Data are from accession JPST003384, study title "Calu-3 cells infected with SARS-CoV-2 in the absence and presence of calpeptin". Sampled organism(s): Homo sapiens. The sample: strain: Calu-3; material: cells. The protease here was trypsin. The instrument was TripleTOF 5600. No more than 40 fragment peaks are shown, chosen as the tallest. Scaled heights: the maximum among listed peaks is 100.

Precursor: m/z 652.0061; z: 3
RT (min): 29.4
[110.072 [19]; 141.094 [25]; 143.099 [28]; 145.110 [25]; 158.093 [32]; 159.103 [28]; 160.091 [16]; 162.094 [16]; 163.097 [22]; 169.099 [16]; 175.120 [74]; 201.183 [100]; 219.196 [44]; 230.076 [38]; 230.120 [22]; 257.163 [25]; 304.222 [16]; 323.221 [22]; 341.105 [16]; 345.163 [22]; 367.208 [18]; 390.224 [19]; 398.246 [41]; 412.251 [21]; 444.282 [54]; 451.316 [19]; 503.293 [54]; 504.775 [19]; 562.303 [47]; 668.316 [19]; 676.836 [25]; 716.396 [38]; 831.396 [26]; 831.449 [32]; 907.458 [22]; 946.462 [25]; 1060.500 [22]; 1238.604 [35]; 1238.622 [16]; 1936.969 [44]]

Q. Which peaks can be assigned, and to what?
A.
* 175.120 = y(1) +R
* 503.293 = y(4) +TQV
* 716.396 = y(6) +NV
* 946.462 = y(8) +DD
* 1060.500 = y(9) +N
* 504.775 = b(6)++
* 562.303 = b(7)++ +D
* 1238.604 = b(8) +D
* 676.836 = b(9)++ +N
* 158.093 = y(1)-NH3
* 257.163 = y(2)-NH3
* 668.316 = b(9)-NH3++

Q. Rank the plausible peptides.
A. [iTRAQ8plex]-RFNTANDDNVTQVR (0.99)